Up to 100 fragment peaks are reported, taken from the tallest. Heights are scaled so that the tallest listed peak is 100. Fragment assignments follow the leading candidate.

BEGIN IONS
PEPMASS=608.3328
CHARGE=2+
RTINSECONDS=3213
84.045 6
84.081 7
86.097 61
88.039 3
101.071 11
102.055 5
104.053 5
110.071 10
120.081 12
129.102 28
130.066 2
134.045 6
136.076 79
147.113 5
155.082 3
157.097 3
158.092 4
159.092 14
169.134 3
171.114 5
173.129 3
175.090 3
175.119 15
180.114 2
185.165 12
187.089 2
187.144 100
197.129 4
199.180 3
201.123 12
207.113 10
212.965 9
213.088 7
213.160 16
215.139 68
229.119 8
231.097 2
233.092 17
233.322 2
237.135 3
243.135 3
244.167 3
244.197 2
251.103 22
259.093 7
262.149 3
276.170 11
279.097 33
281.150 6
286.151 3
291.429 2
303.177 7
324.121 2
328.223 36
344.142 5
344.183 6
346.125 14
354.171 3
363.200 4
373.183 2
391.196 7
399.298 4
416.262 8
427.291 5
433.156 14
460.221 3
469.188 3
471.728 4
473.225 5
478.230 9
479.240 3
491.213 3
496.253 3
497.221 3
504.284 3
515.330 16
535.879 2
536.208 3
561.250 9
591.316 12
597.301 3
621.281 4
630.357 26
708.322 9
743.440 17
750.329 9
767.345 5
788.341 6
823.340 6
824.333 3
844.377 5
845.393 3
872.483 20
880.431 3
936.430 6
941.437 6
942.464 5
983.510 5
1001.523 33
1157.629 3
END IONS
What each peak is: 84.045 (E-H2O immonium), 86.097 (L/I immonium), 88.039 (D immonium), 101.071 (Q immonium), 102.055 (E immonium), 158.092 (y1-NH3), 175.119 (y1), 187.144 (a2), 197.129 (b2-H2O), 215.139 (b2), 286.151 (y2-NH3), 303.177 (y2), 344.183 (b3), 416.262 (y3), 473.225 (b4), 515.330 (y4), 630.357 (y5), 743.440 (y6), 872.483 (y7), 983.510 (y8-H2O), 1001.523 (y8)
Call: TLEQ(deam)IDVIQR
Conf.: 99%
Mods: deamidation on Q4
Formula: C52H90N14O19
Theoretical neutral mass: 1214.6507 Da
Explained intensity: 41%
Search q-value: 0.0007
Protein's organism: Bos taurus
Residues whose order the peaks leave open: T1-L2

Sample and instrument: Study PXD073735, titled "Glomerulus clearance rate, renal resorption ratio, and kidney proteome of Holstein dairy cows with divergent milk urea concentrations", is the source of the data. Organism: Bos taurus. Proteolysis: trypsin. Data were collected on Q Exactive HF.